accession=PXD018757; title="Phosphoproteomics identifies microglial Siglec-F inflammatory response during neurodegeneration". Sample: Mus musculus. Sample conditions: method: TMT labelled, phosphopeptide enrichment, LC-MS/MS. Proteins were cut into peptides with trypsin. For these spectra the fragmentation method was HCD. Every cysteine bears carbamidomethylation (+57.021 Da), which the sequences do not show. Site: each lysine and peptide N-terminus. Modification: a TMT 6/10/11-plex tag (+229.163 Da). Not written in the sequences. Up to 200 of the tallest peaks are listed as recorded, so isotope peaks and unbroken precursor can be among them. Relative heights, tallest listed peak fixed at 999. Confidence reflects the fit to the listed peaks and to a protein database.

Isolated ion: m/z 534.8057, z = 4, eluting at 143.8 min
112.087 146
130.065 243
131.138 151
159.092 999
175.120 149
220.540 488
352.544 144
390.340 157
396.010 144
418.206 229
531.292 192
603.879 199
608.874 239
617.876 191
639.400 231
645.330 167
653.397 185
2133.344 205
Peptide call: LVLIRHGESAWNLENR
ID confidence: 90%
Modified residues: only the fixed ones
Calculated monoisotopic mass: 2135.1803 Da
Explained intensity: 59%
Bond coverage: 6 of 15
Protein: Phosphoglycerate mutase 1 (Pgam1, Q9DBJ1)
Position in protein: 6-21
Taxon: Mus musculus
Measured neutral mass: 2135.194 Da
Stretches of unproven order: L1-S9, E14-N15
Assignments: y1 = 175.120, y3 = 418.206, y4 = 531.292, y5 = 645.330, b9^2 = 617.876, b10^2 = 653.397, b9-H2O^2 = 608.874, imm R-NH3 = 112.087, imm W = 159.092, tag reporter = 131.138